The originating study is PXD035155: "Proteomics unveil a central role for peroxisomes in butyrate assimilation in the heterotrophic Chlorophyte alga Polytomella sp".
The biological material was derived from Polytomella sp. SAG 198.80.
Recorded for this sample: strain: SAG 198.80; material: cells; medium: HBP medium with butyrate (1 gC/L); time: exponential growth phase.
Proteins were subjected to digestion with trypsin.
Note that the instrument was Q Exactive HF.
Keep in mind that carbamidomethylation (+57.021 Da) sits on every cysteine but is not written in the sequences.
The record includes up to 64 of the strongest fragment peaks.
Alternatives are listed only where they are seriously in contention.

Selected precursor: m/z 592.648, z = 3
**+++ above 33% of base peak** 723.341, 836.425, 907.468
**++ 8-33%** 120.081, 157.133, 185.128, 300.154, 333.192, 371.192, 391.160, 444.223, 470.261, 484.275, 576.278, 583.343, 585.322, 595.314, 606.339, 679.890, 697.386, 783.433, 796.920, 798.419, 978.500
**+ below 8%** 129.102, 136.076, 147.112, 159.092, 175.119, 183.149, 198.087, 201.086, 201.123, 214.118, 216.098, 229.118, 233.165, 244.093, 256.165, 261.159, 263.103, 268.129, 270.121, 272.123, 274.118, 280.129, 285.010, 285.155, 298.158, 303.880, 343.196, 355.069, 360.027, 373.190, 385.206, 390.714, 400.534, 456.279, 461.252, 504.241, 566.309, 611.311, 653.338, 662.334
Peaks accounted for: y1 +K (147.112), y2 +W (333.192), y3 +Q (461.252), y4 +D (576.278), y5 +F (723.341), y6 +L (836.425), y7 +A (907.468), y8 +A (978.500), b2 +IA (185.128), b3 +A (256.165), b4 +E (385.206), b5 +V (484.275), b6 +V (583.343), b7 +N (697.386), y1-18 (129.102), y3-17 (444.223), y4-17(2+) (280.129), a2 (157.133), a5 (456.279), internal NT-18 (198.087), internal AE (201.086), internal EV-28 (201.123), internal VN (214.118), internal NT (216.098), internal EV (229.118), internal LF-28 (233.165), internal DQ (244.093), internal LF (261.159), internal FD (263.103), internal AAE (272.123), internal AEV (300.154), internal AAEV (371.192), internal FDQ (391.160), internal LFDQ (504.241), F immonium (120.081), W immonium (159.092)
Shortlist:
  IAAEVVNTAALFDQWK (confidence 99%)
Modified residues: none
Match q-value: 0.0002
Protein: Aspartate aminotransferase (PPAR00522_LOCUS18601, A0A7S0YPE3)
Residues: 341-356
Neutral mass: 1774.922 Da
Order not shown by the fragments: I1-A2